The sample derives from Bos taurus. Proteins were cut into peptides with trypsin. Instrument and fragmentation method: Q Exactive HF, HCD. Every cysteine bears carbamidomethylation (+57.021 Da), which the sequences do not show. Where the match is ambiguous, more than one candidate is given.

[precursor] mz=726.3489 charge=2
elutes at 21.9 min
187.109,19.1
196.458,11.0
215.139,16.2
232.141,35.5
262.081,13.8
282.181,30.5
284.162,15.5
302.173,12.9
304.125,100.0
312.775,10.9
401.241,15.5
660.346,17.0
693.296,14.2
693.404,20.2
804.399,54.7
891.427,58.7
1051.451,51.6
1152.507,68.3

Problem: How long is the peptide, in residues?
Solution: It contains 14 residues.

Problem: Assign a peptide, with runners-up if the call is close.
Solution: VSITCSGSSNNIGR - 99%

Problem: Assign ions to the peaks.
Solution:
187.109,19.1 b2
196.458,11.0 ?
215.139,16.2 internal-IT
232.141,35.5 y2
262.081,13.8 ?
282.181,30.5 b3-H2O
284.162,15.5 internal-SIT-H2O
302.173,12.9 internal-SIT
304.125,100.0 ?
312.775,10.9 ?
401.241,15.5 b4
660.346,17.0 y6
693.296,14.2 ?
693.404,20.2 ?
804.399,54.7 y8
891.427,58.7 y9
1051.451,51.6 y10
1152.507,68.3 y11